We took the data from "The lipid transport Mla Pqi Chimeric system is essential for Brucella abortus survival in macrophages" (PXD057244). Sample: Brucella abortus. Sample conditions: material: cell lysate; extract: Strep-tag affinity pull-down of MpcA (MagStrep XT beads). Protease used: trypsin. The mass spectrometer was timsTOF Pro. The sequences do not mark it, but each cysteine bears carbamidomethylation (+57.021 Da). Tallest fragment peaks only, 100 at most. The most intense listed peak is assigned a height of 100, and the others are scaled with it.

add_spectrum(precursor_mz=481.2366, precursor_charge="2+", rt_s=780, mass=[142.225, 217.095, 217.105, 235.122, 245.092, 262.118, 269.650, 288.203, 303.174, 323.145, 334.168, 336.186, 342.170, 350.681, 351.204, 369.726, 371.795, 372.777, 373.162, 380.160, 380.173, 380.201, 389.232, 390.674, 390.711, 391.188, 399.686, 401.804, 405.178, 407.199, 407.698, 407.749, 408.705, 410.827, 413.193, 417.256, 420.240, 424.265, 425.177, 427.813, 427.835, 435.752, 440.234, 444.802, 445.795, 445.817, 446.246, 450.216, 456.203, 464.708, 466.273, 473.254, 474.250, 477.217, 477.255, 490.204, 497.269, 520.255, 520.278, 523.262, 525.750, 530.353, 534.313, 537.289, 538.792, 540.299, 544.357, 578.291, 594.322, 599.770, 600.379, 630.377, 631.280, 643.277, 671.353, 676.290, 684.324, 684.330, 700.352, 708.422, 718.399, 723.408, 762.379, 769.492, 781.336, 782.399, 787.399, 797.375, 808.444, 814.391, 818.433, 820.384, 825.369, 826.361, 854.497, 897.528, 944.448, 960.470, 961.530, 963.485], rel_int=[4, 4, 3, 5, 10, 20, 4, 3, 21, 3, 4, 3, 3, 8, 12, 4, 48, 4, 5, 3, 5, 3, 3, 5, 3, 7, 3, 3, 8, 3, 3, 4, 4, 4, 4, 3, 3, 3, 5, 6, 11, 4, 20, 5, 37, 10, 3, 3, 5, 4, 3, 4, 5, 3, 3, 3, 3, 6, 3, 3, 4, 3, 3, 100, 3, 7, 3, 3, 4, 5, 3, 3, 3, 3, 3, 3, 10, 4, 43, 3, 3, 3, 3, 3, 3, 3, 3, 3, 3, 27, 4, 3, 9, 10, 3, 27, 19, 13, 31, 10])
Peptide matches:
- FNYPHQR (secure)
PTMs: none
Monoisotopic mass: 960.4566 Da
Precursor error: +2.1 ppm
Share of listed intensity explained: 34%
Order taken from the database: Q6-R7
Peak labels: {"245.092": "b_2-NH3", "262.118": "b_2", "303.174": "y_2", "342.170": "y_5-NH3++", "350.681": "y_5++", "407.698": "y_6++", "425.177": "b_3", "440.234": "y_3", "520.255": "y_4-NH3", "537.289": "y_4", "700.352": "y_5", "797.375": "y_6-NH3", "814.391": "y_6"}